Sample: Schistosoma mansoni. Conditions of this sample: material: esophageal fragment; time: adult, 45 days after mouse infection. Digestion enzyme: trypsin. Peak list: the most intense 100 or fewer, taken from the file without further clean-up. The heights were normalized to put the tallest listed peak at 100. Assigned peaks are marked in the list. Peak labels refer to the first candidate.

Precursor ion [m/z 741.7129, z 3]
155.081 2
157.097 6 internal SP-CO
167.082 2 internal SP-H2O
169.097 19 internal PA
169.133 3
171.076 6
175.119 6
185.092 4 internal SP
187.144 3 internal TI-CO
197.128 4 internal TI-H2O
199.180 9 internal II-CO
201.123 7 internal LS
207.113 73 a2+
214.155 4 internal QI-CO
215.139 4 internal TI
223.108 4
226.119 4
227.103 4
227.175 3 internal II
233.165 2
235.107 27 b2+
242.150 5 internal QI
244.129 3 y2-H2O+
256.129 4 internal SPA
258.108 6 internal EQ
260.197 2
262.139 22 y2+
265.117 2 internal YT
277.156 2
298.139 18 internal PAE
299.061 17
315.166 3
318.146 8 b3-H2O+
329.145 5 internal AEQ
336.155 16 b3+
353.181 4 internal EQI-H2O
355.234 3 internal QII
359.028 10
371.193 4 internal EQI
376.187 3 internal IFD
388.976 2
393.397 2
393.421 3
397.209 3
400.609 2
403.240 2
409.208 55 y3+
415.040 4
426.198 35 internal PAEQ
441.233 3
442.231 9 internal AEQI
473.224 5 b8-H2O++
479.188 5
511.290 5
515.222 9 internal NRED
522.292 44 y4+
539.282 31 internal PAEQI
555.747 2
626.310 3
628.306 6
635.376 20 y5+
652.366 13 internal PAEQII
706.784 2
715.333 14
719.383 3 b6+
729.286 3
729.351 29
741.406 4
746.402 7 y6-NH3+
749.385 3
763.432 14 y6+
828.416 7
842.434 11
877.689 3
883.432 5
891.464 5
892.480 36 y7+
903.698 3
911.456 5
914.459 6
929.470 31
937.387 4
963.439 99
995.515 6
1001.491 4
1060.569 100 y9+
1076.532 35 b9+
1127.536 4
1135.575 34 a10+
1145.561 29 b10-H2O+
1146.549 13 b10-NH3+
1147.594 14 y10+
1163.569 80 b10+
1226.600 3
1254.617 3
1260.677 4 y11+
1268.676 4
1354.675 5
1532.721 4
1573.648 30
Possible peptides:
1. AYTINREDLSPAEQIIFDK (confidence 0.99)
Mods: none; Elemental formula: C99H155N25O33; Precursor error: -2.3 ppm; Explained intensity: 68%; Cleavages seen: 12 of 18; Source protein: Polypeptide N-acetylgalactosaminyltransferase (A0A3Q0KBU6); Taxon: Schistosoma mansoni; Order not shown by the fragments: A1-Y2, I4-R6, E7-D8, P11-A12, D18-K19